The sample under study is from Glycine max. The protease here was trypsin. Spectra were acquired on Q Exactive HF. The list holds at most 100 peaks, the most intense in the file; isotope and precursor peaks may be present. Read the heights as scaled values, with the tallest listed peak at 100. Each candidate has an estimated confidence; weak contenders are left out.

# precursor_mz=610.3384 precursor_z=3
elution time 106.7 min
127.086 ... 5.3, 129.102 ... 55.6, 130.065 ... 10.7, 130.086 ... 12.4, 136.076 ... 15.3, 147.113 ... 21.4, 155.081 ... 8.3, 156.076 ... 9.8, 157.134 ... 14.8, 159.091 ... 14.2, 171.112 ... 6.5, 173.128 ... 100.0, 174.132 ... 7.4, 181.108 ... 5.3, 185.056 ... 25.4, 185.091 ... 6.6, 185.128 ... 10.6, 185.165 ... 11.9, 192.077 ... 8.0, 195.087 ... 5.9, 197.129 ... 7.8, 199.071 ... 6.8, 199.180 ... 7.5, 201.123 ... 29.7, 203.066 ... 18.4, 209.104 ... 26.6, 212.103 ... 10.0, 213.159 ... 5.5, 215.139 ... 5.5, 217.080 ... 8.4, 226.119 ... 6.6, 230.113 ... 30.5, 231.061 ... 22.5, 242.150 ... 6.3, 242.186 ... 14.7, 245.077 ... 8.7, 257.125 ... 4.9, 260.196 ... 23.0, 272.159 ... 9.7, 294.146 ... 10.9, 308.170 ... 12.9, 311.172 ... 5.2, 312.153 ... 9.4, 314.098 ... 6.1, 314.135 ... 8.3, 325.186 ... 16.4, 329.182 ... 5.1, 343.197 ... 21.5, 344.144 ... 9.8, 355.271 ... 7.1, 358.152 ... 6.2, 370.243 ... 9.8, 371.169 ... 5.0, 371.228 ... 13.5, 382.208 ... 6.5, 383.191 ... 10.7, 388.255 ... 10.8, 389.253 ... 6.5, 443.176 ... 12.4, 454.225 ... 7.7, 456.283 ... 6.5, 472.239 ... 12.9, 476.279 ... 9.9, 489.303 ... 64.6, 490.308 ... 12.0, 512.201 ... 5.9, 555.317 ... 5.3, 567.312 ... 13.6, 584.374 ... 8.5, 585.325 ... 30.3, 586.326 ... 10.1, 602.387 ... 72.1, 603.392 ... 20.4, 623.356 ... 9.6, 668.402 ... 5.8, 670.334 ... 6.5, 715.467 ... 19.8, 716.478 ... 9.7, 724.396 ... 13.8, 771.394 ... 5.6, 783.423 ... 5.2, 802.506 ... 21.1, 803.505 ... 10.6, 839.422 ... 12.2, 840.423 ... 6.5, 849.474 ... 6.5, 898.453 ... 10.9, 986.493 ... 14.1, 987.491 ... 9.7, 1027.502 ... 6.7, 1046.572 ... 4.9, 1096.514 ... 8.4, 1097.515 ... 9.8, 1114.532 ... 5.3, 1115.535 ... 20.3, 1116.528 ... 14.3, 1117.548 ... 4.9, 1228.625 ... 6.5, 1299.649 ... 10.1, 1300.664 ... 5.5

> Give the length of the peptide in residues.
Its length is 16 residues.

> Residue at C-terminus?
K, that is, lysine.

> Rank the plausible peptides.
DDLKLPTDESLLTQIK (fairly high)

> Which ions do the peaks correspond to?
y5 at 602.387 | y4 at 489.303 | y1-H2O at 129.102 | b5 at 585.325 | y2 at 260.196 | b2 at 231.061 | int. LTQ at 343.197 | y1 at 147.113 | y7 at 802.506 | y5 M+1 at 603.392 | y6 at 715.467 | a2 at 203.066 | int. LTQ-H2O at 325.186 | y2-H2O at 242.186 | b5-H2O at 567.312 | y3-NH3 at 371.228 | b4 at 472.239 | int. PTDE at 443.176 | y1-NH3 at 130.086 | y4 M+1 at 490.308 | b8 at 898.453 | y3 at 388.255 | y7 M+1 at 803.505 | b5 M+1 at 586.326 | y3-H2O at 370.243 | b10-H2O M+1 at 1097.515 | b3 at 344.144 | y5-H2O at 584.374 | b10-H2O at 1096.514 | int. PTD at 314.135 | b4-H2O at 454.225 | int. LKL at 355.271 | b9 at 1027.502 | int. LLTQ at 456.283 | b10 at 1114.532 | b7 at 783.423 | y9 at 1046.572
Another precursor seems to contribute: SLQTVAIEFDTFSNKK, charge 3, m/z 609.99; its peaks: b2 at 201.123 | b3 at 329.182 | y3 at 389.253 | y4 at 476.279 | y6 at 724.396 | y7 at 839.422 | y8 at 986.493 | y9 at 1115.535 | y10 at 1228.625 | y11 at 1299.649